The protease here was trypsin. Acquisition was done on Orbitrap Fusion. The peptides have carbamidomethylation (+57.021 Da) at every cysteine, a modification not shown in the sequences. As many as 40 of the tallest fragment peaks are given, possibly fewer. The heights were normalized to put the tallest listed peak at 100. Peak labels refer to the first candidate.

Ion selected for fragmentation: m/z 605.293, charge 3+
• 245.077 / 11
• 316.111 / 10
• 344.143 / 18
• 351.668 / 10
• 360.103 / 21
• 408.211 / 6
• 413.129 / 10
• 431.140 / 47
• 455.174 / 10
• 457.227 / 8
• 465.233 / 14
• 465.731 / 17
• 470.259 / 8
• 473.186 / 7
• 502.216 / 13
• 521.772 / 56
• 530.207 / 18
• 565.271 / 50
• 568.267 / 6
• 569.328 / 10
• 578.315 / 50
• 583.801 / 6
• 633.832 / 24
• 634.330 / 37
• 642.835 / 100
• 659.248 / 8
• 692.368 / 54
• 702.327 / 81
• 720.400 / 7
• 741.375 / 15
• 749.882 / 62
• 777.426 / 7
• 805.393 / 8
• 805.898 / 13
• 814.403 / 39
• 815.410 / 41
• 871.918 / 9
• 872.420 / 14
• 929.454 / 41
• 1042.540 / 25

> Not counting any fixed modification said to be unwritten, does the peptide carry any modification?
No, there is none to report.

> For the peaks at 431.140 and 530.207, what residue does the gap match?
The spacing comes out at 99.067. That corresponds to valine (V), residue mass 99.068.

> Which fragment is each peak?
565.271 (y5), 702.327 (y6), 351.668 (y6^2), 815.410 (y7), 408.211 (y7^2), 929.454 (y8), 465.233 (y8^2), 1042.540 (y9), 521.772 (y9^2), 578.315 (y10^2), 642.835 (y11^2), 692.368 (y12^2), 749.882 (y13^2), 814.403 (y14^2), 871.918 (y15^2), 316.111 (b3), 431.140 (b4), 530.207 (b5), 659.248 (b6), 633.832 (y11-H2O^2), 634.330 (y11-NH3^2), 741.375 (y13-NH3^2), 805.393 (y14-H2O^2), 805.898 (y14-NH3^2), 413.129 (b4-H2O), 245.077 (internal DE), 344.143 (internal EDV), 360.103 (internal DED), 457.227 (internal DVEI), 470.259 (internal EILN), 473.186 (internal EDVE), 465.731 (y8^2 13C), 872.420 (y15^2 13C)

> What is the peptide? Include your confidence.
ADEDVEILNIHGEGFR (0.99)

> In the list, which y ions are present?
y5, y6, y7, y8, y9, y10, y11, y12, y13, y14 and y15.

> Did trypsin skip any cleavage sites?
The peptide contains none.

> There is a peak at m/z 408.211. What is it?
You are looking at y7^2 at m/z 408.211, which corresponds to the last 7 residues (IHGEGFR), charge 2+.